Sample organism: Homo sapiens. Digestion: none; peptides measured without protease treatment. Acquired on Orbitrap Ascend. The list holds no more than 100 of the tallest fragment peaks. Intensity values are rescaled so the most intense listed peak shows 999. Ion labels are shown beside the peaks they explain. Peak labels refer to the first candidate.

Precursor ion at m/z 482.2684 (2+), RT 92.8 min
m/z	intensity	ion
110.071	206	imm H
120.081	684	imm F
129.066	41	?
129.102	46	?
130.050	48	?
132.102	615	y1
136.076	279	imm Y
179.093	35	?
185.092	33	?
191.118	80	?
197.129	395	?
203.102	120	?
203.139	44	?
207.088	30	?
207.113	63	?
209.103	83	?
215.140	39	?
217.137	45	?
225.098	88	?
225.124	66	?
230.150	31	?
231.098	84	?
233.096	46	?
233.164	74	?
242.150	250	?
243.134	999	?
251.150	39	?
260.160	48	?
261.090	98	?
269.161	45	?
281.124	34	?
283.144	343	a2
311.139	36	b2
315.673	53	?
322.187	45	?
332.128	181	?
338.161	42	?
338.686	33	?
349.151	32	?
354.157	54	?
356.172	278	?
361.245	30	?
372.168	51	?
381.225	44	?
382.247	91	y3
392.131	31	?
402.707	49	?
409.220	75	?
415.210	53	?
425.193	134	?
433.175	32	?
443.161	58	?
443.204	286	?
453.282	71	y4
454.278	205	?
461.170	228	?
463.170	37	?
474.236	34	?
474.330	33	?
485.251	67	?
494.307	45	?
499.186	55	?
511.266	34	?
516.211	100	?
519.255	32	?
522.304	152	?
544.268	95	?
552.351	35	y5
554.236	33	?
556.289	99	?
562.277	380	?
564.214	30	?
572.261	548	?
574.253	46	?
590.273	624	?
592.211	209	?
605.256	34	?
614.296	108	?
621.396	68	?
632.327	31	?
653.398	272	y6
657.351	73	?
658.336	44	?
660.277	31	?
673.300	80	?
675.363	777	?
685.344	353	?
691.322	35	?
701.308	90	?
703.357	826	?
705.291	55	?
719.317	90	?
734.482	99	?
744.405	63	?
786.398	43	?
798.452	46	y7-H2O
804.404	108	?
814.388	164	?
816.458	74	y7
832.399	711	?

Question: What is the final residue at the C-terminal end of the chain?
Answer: Leucine or isoleucine, written L/I.

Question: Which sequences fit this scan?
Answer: FYTVAHLL
Probability: 98%

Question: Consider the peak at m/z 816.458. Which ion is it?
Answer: mz=816.458; ion=y7; description=the last 7 residues (YTVAHLL), charge 1+

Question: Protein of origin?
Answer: Leucine--tRNA ligase, cytoplasmic (LARS1, Q9P2J5), residues 603 to 610.

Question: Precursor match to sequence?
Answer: That is an error of -0.3 ppm, since the calculated m/z is 482.2686.

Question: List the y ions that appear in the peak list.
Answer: y1, y3, y4, y5, y6 and y7.